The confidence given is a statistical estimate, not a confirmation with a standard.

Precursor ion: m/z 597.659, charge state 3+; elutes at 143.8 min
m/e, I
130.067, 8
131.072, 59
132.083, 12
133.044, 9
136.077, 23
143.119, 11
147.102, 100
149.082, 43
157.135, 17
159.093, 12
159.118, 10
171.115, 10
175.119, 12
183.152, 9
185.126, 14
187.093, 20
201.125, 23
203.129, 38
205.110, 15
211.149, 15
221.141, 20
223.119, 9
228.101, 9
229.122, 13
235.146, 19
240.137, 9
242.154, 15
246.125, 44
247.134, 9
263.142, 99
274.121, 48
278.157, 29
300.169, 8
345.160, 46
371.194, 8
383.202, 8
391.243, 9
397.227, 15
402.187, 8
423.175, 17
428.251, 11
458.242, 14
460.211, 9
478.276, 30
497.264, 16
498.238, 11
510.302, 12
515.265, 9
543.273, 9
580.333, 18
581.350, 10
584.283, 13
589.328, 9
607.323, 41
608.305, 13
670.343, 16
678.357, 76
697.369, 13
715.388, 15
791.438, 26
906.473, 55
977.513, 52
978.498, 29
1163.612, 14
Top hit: SWAIGLSVADLAESIMK (0.99)
Mods: none
Formula: C80H131N19O25S
Matched intensity: 40%
Bonds covered: 14 of 16
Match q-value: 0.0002
Protein's organism: Homo sapiens
Precursor neutral mass: 1789.955 Da
Interpreted peaks: {"278.157": "y(2) +MK", "391.243": "y(3) +I", "478.276": "y(4) +S", "607.323": "y(5) +E", "678.357": "y(6) +A", "791.438": "y(7) +L", "906.473": "y(8) +D", "977.513": "y(9) +A", "1163.612": "y(11) +SV", "274.121": "b(2) +SW", "345.160": "b(3) +A", "458.242": "b(4) +I", "515.265": "b(5) +G", "715.388": "b(7) +LS", "497.264": "b(5)-18", "697.369": "b(7)-18", "246.125": "a(2)", "242.154": "internal AIG", "159.093": "immonium W"}

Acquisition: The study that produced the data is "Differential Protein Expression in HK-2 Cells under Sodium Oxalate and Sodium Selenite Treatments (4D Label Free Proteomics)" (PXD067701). The specimen is from Homo sapiens. The sample: strain: HK-2; material: cells. Cleaved with trypsin. The peptide ions were fragmented by HCD; the mass spectrometer was Q Exactive.